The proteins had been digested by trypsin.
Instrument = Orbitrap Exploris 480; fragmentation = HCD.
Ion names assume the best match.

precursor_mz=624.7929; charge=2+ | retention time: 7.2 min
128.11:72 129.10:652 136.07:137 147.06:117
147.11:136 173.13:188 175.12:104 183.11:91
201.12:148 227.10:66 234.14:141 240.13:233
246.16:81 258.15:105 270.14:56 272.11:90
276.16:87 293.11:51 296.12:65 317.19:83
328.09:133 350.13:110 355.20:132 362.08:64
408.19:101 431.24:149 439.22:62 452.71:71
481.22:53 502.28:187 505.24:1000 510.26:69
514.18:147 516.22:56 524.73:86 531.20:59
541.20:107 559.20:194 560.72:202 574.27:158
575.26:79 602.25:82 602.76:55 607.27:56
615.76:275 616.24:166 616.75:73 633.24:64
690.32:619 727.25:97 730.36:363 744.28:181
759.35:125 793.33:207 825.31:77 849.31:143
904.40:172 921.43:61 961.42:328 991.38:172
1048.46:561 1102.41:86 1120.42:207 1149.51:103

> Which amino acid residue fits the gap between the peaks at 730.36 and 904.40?
Spacing 174.04 -> cysteine (C) with propionamide, residue mass 174.05.

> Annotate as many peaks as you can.
175.12: y1 +R
246.16: y2 +A
317.19: y3 +A
431.24: y4 +N
502.28: y5 +A
730.36: y7 +NN
904.40: y8 +C[Propionamide]
452.71: y8^2
961.42: y9 +G
481.22: y9^2
1048.46: y10 +S
524.73: y10^2
1149.51: y11 +T
575.26: y11^2
201.12: b2 +VT
516.22: y10-17^2
183.11: b2-18
270.14: b3-18
616.24: b6-17
173.13: a2

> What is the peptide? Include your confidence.
VTSGC[Propionamide]NNANAAR
Posterior probability: 90%